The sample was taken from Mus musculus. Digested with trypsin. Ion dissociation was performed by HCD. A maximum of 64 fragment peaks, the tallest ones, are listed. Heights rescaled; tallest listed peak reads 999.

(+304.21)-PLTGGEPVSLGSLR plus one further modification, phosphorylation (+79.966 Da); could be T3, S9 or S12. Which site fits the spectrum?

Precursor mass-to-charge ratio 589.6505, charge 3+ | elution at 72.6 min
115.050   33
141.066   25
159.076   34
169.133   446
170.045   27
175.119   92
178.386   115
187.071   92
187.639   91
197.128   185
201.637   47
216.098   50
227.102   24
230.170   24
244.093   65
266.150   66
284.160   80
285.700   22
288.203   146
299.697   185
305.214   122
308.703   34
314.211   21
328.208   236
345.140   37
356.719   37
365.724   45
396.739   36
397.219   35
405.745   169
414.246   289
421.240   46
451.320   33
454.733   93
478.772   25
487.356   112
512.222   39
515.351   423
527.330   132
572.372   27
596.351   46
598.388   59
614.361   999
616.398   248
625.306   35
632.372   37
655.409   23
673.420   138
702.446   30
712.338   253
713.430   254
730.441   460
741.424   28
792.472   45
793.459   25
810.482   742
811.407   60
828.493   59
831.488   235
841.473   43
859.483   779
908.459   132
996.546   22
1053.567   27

The modification lies on S12, hence (+304.21)-PLTGGEPVSLGS(+79.97)LR. Placement on S12 fits y4 at 512.222 and y5 at 625.306; placement on S9 does not. It is S12, and not T3, that fits y6 at 712.338, b5 at 730.441 and b6 at 859.483.

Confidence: near certain
What each peak is: {"115.05": "int. GG", "141.07": "int. TG-H2O", "159.08": "int. TG", "169.13": "int. PV-CO", "175.12": "y1", "187.07": "int. GE", "197.13": "int. PV", "216.10": "int. TGG", "227.10": "int. EP", "244.09": "int. GGE", "266.15": "int. PVS-H2O", "284.16": "int. PVS", "288.20": "y2", "305.21": "whole tag", "345.14": "int. TGGE", "405.75": "y8-H3PO4²⁺", "414.25": "y4-H3PO4", "454.73": "y8²⁺", "487.36": "a2", "512.22": "y4", "515.35": "b2", "527.33": "y5-H3PO4", "598.39": "b3-H2O", "614.36": "y6-H3PO4", "616.40": "b3", "625.31": "y5", "655.41": "b4-H2O", "673.42": "b4", "702.45": "a5", "712.34": "y6", "713.43": "y7-H3PO4", "730.44": "b5", "810.48": "y8-H3PO4", "811.41": "y7", "831.49": "a6", "841.47": "b6-H2O", "859.48": "b6", "908.46": "y8", "996.55": "y10-H3PO4", "1053.57": "y11-H3PO4"}